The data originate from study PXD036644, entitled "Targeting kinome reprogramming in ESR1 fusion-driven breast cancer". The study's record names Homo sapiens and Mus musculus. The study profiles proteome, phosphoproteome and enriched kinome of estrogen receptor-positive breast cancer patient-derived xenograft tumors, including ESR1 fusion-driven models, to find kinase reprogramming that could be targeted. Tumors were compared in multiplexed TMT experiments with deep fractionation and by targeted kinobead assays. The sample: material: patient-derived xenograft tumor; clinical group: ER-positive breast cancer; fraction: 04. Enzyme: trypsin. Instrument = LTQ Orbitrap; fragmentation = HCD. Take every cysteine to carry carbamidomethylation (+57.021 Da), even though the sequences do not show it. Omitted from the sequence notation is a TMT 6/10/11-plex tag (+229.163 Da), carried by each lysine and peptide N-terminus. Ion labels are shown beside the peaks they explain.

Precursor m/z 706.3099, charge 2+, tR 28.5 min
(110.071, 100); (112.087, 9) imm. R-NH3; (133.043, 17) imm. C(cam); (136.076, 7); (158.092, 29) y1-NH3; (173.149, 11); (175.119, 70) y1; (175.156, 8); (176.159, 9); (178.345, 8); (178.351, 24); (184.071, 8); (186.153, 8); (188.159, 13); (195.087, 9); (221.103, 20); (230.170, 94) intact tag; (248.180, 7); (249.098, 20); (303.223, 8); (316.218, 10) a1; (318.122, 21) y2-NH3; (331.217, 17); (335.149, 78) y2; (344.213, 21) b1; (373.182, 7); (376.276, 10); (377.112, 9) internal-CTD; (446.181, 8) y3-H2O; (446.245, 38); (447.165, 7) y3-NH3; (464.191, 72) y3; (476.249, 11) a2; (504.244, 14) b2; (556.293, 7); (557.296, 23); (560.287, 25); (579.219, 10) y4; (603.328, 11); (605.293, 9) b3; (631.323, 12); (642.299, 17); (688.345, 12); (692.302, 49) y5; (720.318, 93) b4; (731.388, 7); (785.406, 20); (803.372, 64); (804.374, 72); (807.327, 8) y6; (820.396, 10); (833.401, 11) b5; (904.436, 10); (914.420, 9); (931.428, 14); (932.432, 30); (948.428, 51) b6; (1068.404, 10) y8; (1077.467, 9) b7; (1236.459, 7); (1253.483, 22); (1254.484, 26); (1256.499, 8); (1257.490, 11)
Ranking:
- NCTDIDECR, 99%
Formula: C51[13C]4H91N16[15N]O22S2 | Explained intensity: 49% | Cleavages seen: 8 of 8 | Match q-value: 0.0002 | Stretches of unproven order: none